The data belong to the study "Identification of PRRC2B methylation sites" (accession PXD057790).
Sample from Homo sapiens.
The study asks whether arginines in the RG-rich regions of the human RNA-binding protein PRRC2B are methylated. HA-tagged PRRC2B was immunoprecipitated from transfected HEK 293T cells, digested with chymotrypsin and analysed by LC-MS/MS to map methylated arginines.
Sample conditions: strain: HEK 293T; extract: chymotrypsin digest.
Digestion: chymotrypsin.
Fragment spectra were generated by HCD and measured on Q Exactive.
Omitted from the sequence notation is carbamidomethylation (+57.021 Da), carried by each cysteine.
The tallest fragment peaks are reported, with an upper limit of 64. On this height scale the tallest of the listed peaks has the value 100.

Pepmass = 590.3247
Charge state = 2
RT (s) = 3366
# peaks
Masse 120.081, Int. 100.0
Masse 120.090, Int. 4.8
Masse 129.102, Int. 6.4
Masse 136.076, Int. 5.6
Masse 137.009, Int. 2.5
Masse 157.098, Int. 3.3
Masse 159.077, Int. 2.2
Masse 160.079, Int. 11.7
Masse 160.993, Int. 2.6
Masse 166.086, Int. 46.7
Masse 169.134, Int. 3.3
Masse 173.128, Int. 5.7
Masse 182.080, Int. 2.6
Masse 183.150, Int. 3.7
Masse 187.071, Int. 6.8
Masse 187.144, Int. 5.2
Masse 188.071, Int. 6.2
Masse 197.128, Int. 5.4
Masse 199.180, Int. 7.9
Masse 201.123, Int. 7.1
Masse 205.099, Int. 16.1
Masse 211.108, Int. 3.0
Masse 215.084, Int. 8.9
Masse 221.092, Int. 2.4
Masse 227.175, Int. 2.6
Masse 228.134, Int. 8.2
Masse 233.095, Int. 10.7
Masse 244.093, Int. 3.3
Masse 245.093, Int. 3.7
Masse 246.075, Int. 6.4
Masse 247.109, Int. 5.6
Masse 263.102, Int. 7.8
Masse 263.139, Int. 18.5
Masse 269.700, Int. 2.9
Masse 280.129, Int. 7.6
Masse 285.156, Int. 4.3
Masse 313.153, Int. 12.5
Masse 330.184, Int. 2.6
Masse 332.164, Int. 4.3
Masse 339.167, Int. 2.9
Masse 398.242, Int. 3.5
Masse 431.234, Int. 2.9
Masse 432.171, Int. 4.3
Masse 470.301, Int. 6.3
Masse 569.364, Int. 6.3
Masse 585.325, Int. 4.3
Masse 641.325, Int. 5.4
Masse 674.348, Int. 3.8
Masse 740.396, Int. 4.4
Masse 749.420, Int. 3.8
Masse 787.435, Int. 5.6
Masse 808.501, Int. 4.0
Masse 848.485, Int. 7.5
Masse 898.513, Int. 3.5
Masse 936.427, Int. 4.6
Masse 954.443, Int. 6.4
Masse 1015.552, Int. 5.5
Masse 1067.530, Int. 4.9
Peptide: MTVVKDLLNF
Confidence: secure, 99%
Modified residues: none
Chemical formula: C54H90N12O15S
Calculated mass: 1178.6369 Da
Error: -1.8 ppm
Explained intensity: 56%
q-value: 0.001
From protein: ATP-dependent DNA/RNA helicase DHX36 (DHX36, Q9H2U1)
Position in protein: 347-356
Taxon: Homo sapiens
Measured neutral mass: 1178.635 Da
Fragment annotation: Imm-F = 120.081, y1 = 166.086, internal-TV-28 = 173.128, internal-LL-28 = 199.180, internal-TV = 201.123, a2 = 205.099, b2-18 = 215.084, internal-LL = 227.175, internal-LN = 228.134, b2 = 233.095, y2-17 = 263.102, y2 = 280.129, b3 = 332.164, b4 = 431.234, b6 = 674.348, y6 = 749.420, b7 = 787.435, y7 = 848.485